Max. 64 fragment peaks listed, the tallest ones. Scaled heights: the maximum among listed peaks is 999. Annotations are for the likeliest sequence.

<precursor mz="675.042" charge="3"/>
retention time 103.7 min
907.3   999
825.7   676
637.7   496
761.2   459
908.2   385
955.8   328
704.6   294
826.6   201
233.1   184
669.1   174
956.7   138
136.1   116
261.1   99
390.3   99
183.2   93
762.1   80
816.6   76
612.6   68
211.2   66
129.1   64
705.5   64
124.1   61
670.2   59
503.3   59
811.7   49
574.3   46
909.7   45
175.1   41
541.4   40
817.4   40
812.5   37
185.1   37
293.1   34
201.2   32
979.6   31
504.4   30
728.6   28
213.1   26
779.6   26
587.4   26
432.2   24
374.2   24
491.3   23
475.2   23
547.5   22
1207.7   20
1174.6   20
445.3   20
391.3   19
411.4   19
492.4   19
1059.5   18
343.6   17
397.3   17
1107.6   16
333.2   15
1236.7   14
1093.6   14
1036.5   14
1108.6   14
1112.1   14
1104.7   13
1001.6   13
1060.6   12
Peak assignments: 175.1 (y1), 612.6 (y9^2+), 704.6 (y11^2+), 761.2 (y12^2+), 825.7 (y13^2+), 907.3 (y14^2+), 955.8 (y15^2+), 637.7 (y15^3+), 211.2 (b2), 374.2 (b3), 503.3 (b4), 1174.6 (b10), 541.4 (y4-17), 979.6 (y7-17), 816.6 (y13-18^2+), 183.2 (a2), 475.2 (a4), 136.1 (imm. Y)
Match: LPYELAINIFQYLNRR - confident, 99%
Chemical formula: C95H147N25O24 | Calculated monoisotopic mass: 2022.1051 Da | Explained intensity: 62% | Source protein: F-box/WD repeat-containing protein 8 (Fbxw8, Q8BIA4) | Location: 119-134 | Species: Mus musculus | Residues whose order the peaks leave open: A6-I7, N8-F10, Q11-R15

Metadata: Organism(s): Mus musculus. Sample details: strain: TX1072 female embryonic stem cell line or derived clone; material: embryonic stem cell nuclear extract; extract: anti-FLAG immunoprecipitation, on-bead digest. The peptides result from digestion with trypsin. Fragmentation: HCD; instrument: Orbitrap Fusion. Fragment tolerance: 0.5 m/z.